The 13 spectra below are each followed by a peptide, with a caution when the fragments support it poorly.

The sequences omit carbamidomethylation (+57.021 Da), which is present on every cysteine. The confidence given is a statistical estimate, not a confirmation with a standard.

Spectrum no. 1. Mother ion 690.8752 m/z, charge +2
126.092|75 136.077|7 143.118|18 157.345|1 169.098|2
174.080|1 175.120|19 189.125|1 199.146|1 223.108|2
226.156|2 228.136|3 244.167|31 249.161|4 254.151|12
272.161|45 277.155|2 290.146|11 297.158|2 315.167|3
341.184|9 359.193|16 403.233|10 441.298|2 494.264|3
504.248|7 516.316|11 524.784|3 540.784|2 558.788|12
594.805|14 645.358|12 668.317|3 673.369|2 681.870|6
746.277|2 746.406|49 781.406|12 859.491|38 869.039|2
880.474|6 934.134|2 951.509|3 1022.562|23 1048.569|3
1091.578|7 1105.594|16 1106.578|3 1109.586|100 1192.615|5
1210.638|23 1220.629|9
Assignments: 175.120 y_1; 290.146 y_2; 403.233 y_3; 516.316 y_4; 645.358 y_5; 746.406 y_6; 859.491 y_7; 1022.562 y_8; 1109.586 y_9; 1210.638 y_10; 272.161 b_2; 359.193 b_3; 1192.615 y_10-H2O; 254.151 b_2-H2O; 341.184 b_3-H2O; 504.248 b_4-H2O; 143.118 a_1; 244.167 a_2; 681.870 parent-H2O^2; 249.161 int(YL-CO); 277.155 int(YL); 136.077 immonium Y
Best match: (ac)-KTSYLTELIDR 0.55 or K(ac)TSYLTELIDR 0.40
The fragments leave the site open.

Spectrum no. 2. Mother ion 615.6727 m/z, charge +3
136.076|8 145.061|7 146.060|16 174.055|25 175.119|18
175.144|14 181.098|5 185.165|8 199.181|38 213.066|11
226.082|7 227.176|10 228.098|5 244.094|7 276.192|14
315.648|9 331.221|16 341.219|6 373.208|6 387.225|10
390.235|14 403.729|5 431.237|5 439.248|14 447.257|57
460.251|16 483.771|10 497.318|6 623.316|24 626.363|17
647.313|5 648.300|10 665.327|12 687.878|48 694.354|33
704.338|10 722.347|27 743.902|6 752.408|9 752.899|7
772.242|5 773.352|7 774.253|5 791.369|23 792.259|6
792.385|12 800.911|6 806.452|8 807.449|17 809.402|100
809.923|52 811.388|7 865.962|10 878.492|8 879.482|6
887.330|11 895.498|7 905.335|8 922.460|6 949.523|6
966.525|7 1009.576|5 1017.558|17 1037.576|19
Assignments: 175.119 y_1; 331.221 y_2; 687.878 y_13^2; 752.408 y_14^2; 865.962 y_16^2; 227.176 b_2; 341.219 b_3; 1017.558 y_9-NH3; 800.911 y_15-NH3^2; 199.181 a_2; 136.076 immonium Y
Best match: IINEPTAAAIAYGLDRR with an M+1 precursor 0.85

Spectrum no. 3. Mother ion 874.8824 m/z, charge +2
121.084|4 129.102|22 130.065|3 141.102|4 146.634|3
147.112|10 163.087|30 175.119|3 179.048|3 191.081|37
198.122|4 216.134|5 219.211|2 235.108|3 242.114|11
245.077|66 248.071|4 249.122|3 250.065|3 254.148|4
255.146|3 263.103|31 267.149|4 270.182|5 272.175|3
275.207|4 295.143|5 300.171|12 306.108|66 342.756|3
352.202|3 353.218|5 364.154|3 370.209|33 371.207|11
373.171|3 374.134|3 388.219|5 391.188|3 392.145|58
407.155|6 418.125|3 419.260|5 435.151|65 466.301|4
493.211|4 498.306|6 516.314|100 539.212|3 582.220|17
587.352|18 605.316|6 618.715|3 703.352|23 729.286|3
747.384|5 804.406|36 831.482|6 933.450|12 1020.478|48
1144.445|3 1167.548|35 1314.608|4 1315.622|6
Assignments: 147.112 y_1; 275.207 y_2; 419.260 y_4; 516.314 y_5; 587.352 y_6; 747.384 y_7; 804.406 y_8; 933.450 y_9; 1020.478 y_10; 1167.548 y_11; 1314.608 y_12; 191.081 b_1; 306.108 b_2; 435.151 b_3; 582.220 b_4; 729.286 b_5; 129.102 y_1-H2O; 498.306 y_5-H2O; 163.087 a_1; 407.155 a_3; 198.122 int(SK-H2O); 216.134 int(SK); 235.108 int(FS); 242.114 int(PGS); 245.077 int(DE); 267.149 int(FF-CO); 295.143 int(FF); 370.209 int(PGSK); 374.134 int(DEF-H2O); 392.145 int(DEF); 539.212 int(DEFF); 1315.622 y_12 isotope
Best match: (carb)-FDEFFSEGCAPGSKK 0.99

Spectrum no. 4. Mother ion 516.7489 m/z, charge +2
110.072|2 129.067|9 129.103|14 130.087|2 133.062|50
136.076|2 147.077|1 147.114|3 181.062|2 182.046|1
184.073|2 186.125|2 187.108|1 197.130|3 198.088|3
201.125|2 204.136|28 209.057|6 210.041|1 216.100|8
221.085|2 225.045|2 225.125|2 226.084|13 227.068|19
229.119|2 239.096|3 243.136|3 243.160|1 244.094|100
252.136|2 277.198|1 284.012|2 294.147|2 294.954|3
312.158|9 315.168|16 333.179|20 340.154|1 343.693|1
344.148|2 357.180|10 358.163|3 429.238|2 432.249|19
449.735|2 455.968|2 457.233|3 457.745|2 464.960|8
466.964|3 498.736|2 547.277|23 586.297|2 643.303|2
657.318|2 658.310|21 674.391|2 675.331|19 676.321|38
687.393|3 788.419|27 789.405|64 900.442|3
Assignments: 147.114 y_1; 204.136 y_2; 333.179 y_3; 432.249 y_4; 547.277 y_5; 676.321 y_6; 789.405 y_7; 244.094 b_2; 357.180 b_3; 129.103 y_1-H2O; 130.087 y_1-NH3; 186.125 y_2-H2O; 187.108 y_2-NH3; 315.168 y_3-H2O; 658.310 y_6-H2O; 900.442 y_8-NH3; 226.084 b_2-H2O; 227.068 b_2-NH3; 340.154 b_3-NH3; 216.100 a_2; 201.125 int(VE-CO); 229.119 int(VE); 243.136 int(IQ(deam)); 344.148 int(Q(deam)DV); 358.163 int(IQ(deam)D); 457.233 int(IQ(deam)DV)
Best match: DQIQ(deam)DVEGK 0.99

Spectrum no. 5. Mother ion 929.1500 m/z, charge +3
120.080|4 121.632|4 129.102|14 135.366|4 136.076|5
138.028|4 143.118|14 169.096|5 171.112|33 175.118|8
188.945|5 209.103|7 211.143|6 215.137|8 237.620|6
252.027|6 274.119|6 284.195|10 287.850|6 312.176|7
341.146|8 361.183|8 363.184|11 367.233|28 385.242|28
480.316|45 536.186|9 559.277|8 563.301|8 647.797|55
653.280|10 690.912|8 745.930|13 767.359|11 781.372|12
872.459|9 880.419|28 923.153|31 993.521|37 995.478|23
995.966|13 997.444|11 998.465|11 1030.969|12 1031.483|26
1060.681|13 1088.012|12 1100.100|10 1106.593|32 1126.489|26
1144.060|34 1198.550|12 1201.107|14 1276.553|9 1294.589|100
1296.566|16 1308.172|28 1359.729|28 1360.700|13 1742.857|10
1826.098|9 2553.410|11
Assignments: 363.184 y_3; 563.301 y_5; 781.372 y_7; 997.444 y_9; 1126.489 y_10; 647.797 y_12^2; 1030.969 y_19^2; 1144.060 y_21^2; 171.112 b_2; 284.195 b_3; 385.242 b_4; 1060.681 b_10; 745.930 b_14^2; 129.102 y_1-H2O; 1276.553 y_12-H2O; 367.233 b_4-H2O; 480.316 b_5-H2O; 143.118 a_2; 169.096 int(PA); 209.103 int(AH); 215.137 int(LT)
Best match: AVLTILLAHKQSSQPAETDSMSLSEK with an M+1 precursor 0.55 or AVLTILLAHKQSSQ(deam)PAETDSMSLSEK 0.20 or AVLTILLAHKQ(deam)SSQPAETDSMSLSEK 0.15

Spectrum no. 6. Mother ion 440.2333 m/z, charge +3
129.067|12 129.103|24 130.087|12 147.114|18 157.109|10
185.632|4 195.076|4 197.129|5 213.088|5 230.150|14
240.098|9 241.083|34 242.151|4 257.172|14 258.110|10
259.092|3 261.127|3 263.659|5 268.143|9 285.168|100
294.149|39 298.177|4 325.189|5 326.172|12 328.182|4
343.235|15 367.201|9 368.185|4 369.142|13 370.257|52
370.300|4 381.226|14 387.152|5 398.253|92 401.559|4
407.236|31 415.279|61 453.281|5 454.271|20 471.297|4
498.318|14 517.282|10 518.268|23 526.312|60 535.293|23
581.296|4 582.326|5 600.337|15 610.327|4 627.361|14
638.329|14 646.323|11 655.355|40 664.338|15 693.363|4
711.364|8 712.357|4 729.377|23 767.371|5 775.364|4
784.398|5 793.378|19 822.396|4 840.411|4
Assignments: 147.114 y_1; 294.149 y_2; 407.236 y_3; 535.293 y_4; 664.338 y_5; 793.378 y_6; 285.168 b_2; 398.253 b_3; 526.312 b_4; 263.659 b_4^2; 655.355 b_5; 328.182 b_5^2; 784.398 b_6; 129.103 y_1-H2O; 130.087 y_1-NH3; 230.150 y_2-CH4SO; 343.235 y_3-CH4SO; 471.297 y_4-CH4SO; 517.282 y_4-H2O; 518.268 y_4-NH3; 600.337 y_5-CH4SO; 646.323 y_5-H2O; 729.377 y_6-CH4SO; 775.364 y_6-H2O; 268.143 b_2-NH3; 381.226 b_3-NH3; 638.329 b_5-NH3; 767.371 b_6-NH3; 257.172 a_2; 370.257 a_3; 498.318 a_4; 627.361 a_5; 240.098 int(QE-H2O); 241.083 int(EE-H2O); 242.151 int(QL); 258.110 int(QE); 259.092 int(EE); 261.127 int(LM(ox)); 369.142 int(QEE-H2O); 387.152 int(QEE)
Best match: RQLQEEQLM(ox)K 0.99

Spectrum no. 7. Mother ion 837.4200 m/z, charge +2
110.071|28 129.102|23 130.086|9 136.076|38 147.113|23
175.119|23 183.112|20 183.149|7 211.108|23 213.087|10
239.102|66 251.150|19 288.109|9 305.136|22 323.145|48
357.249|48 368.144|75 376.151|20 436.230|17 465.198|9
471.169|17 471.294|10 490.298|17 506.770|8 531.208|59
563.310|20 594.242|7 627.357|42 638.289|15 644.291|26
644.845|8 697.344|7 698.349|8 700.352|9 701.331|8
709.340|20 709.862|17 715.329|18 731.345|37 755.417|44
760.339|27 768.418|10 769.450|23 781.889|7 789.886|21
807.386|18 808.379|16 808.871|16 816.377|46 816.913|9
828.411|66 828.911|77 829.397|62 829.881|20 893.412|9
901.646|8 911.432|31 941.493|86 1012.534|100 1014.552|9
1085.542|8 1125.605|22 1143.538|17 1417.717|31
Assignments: 175.119 y_1; 490.298 y_4; 627.357 y_5; 755.417 y_6; 941.493 y_7; 1012.534 y_8; 506.770 y_8^2; 1125.605 y_9; 563.310 y_9^2; 644.845 y_10^2; 1417.717 y_11; 700.352 y_11-H2O^2; 239.102 b_2-H2O; 368.144 b_3-H2O; 531.208 b_4-H2O; 644.291 b_5-H2O; 715.329 b_6-H2O; 828.411 parent-H2O^2; 828.911 parent-NH3^2; 110.071 immonium H; 136.076 immonium Y
Best match: (ac)-VDEYLAWQHTTLR 0.99

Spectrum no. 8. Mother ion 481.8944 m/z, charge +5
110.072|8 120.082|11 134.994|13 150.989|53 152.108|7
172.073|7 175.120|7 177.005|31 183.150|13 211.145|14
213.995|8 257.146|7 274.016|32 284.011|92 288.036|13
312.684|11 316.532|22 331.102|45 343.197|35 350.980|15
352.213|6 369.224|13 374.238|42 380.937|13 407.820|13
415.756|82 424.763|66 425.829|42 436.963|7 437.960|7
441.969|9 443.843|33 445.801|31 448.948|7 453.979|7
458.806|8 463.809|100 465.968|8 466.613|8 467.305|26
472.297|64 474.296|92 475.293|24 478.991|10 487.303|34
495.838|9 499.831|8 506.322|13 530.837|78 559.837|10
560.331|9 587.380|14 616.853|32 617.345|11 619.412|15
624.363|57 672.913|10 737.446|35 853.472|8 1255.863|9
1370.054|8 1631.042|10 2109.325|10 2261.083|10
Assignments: 175.120 y_1; 487.303 y_4; 624.363 y_5; 312.684 y_5^2; 737.446 y_6; 369.224 y_6^2; 474.296 y_8^2; 316.532 y_8^3; 616.853 y_11^2; 506.322 b_4; 619.412 b_5; 374.238 b_6^2; 424.763 b_7^2; 530.837 b_9^2; 587.380 b_10^2; 672.913 b_12^2; 448.948 b_12^3; 415.756 b_7-H2O^2; 472.297 b_8-H2O^2; 172.073 int(NG); 183.150 int(PL-CO); 211.145 int(PL); 343.197 int(LQT); 110.072 immonium H
Best match: RLVHLQTLVLNGNPLLHAQLR 0.99

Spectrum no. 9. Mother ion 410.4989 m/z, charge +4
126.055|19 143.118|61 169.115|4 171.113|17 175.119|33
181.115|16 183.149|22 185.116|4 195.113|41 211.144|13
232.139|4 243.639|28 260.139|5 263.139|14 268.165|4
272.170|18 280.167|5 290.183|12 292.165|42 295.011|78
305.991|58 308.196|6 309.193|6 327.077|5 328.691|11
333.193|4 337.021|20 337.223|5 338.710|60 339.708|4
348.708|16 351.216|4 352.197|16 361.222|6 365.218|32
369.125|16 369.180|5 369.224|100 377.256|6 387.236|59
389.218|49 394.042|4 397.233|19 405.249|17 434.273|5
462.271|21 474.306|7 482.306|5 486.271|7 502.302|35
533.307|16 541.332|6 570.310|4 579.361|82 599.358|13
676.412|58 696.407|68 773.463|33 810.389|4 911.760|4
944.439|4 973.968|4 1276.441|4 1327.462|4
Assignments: 175.119 y_1; 272.170 y_2; 369.224 y_3; 185.116 y_3^2; 482.306 y_4; 579.361 y_5; 290.183 y_5^2; 676.412 y_6; 338.710 y_6^2; 773.463 y_7; 387.236 y_7^2; 171.113 b_2; 268.165 b_3; 365.218 b_4; 462.271 b_5; 351.216 y_3-H2O; 352.197 y_3-NH3; 143.118 a_2; 337.223 a_4; 434.273 a_5; 183.149 int(LP-CO); 195.113 int(PP); 211.144 int(LP); 292.165 int(PPP); 308.196 int(LPP); 389.218 int(PPPP); 405.249 int(LPPP); 486.271 int(PPPPP); 502.302 int(PPPPL); 599.358 int(PPPPPL)
Best match: GLPPPPPPLPPPLPPR 0.99

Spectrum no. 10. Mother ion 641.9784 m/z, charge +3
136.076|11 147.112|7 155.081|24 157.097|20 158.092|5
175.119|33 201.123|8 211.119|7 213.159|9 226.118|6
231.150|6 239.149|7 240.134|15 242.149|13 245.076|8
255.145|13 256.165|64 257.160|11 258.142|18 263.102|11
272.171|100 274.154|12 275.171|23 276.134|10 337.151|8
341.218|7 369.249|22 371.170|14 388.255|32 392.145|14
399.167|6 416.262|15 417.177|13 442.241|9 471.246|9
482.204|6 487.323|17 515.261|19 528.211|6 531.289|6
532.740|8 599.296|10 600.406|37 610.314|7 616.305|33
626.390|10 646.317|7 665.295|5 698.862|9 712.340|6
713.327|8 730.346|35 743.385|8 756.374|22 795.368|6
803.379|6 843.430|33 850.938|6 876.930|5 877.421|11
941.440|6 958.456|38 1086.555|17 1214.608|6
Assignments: 175.119 y_1; 272.171 y_2; 515.261 y_4; 616.305 y_5; 730.346 y_6; 843.430 y_7; 958.456 y_8; 1086.555 y_9; 1214.608 y_10; 803.379 y_13^2; 158.092 y_1-NH3; 255.145 y_2-NH3; 712.340 y_6-H2O; 713.327 y_6-NH3; 941.440 y_8-NH3; 599.296 y_10-NH3^2; 417.177 b_3-NH3; 532.740 b_8-NH3^2; 245.076 int(DE); 257.160 int(QK); 263.102 int(FD); 276.134 int(FQ); 392.145 int(FDE)
Best match: (carb)-KFDEFQKDLNTNEPR 0.99

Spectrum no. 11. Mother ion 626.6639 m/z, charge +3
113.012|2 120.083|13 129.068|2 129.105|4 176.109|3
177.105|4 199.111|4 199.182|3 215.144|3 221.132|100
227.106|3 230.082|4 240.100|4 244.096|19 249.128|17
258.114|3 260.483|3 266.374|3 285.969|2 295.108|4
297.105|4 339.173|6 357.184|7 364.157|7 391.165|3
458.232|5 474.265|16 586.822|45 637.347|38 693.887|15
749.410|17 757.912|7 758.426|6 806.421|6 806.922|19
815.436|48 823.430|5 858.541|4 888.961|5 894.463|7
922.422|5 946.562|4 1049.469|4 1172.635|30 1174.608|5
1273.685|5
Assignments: 1172.635 y_10; 586.822 y_10^2; 1273.685 y_11; 637.347 y_11^2; 693.887 y_12^2; 757.912 y_13^2; 815.436 y_14^2; 888.961 y_15^2; 249.128 b_2; 364.157 b_3; 129.105 y_1-H2O; 749.410 y_13-NH3^2; 806.421 y_14-H2O^2; 806.922 y_14-NH3^2; 221.132 a_2; 199.111 int(TP); 227.106 int(PE); 244.096 int(DQ); 391.165 int(FDQ); 458.232 int(DQLT); 120.083 immonium F
Best match: TFDQLTPEESKERLGK 0.90

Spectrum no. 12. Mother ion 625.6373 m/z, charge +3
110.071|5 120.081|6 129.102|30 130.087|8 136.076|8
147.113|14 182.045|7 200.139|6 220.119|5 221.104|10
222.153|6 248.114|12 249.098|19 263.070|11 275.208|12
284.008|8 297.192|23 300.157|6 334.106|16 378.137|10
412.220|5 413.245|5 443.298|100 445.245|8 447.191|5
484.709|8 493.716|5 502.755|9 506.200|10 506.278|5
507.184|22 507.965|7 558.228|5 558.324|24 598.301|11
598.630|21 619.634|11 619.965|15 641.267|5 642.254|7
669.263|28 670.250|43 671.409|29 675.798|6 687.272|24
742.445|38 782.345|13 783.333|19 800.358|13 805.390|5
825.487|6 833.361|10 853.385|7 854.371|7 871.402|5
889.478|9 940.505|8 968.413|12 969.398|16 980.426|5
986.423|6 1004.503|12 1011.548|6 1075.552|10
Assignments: 147.113 y_1; 275.208 y_2; 443.298 y_4; 222.153 y_4^2; 558.324 y_5; 671.409 y_6; 742.445 y_7; 889.478 y_8; 445.245 y_8^2; 1004.503 y_9; 502.755 y_9^2; 1075.552 y_10; 805.390 y_14^2; 687.272 b_5; 800.358 b_6; 871.402 b_7; 986.423 b_8; 493.716 b_8^2; 129.102 y_1-H2O; 130.087 y_1-NH3; 825.487 y_8-CH4SO; 413.245 y_8-CH4SO^2; 940.505 y_9-CH4SO; 1011.548 y_10-CH4SO; 248.114 b_2-H2O; 249.098 b_2-NH3; 378.137 b_3-NH3; 506.200 b_4-H2O; 507.184 b_4-NH3; 669.263 b_5-H2O; 670.250 b_5-NH3; 782.345 b_6-H2O; 783.333 b_6-NH3; 853.385 b_7-H2O; 854.371 b_7-NH3; 968.413 b_8-H2O; 969.398 b_8-NH3; 484.709 b_8-H2O^2; 558.228 b_9-H2O^2; 619.634 parent-H2O^3; 619.965 parent-NH3^3; 200.139 int(AK); 263.070 int(DM(ox)); 297.192 int(PAK); 300.157 int(IAD); 334.106 int(ADM(ox)); 412.220 int(DPAK); 447.191 int(IADM(ox)); 110.071 immonium H; 136.076 immonium Y
Best match: QHEEYIADM(ox)ALDPAKK 0.99

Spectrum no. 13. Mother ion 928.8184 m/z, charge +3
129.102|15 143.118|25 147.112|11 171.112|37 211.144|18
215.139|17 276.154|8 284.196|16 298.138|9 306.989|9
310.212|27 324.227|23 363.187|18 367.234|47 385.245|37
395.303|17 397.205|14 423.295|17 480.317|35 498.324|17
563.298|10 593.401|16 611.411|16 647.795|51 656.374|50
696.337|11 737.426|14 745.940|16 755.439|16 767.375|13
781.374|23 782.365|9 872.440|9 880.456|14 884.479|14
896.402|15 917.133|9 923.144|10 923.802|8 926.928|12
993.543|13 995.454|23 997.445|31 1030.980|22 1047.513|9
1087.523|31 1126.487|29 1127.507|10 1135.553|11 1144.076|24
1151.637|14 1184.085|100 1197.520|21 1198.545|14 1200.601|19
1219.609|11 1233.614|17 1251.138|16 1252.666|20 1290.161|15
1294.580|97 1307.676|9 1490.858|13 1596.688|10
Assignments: 147.112 y_1; 276.154 y_2; 363.187 y_3; 563.298 y_5; 781.374 y_7; 896.402 y_8; 997.445 y_9; 1126.487 y_10; 1197.520 y_11; 1294.580 y_12; 647.795 y_12^2; 1596.688 y_15; 926.928 y_17^2; 995.454 y_18^2; 1030.980 y_19^2; 1087.523 y_20^2; 1144.076 y_21^2; 1200.601 y_22^2; 1251.138 y_23^2; 1307.676 y_24^2; 171.112 b_2; 284.196 b_3; 385.245 b_4; 498.324 b_5; 611.411 b_6; 1490.858 b_14; 745.940 b_14^2; 129.102 y_1-H2O; 1135.553 y_21-NH3^2; 367.234 b_4-H2O; 480.317 b_5-H2O; 593.401 b_6-H2O; 737.426 b_14-NH3^2; 993.543 b_19-H2O^2; 143.118 a_2; 923.144 parent-NH3^3; 215.139 int(LT); 298.138 int(PAE)
Best match: AVLTILLAHKQSSQPAETDSMSLSEK 0.99

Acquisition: Derived from Homo sapiens. Proteolysis: trypsin. Fragmentation = HCD.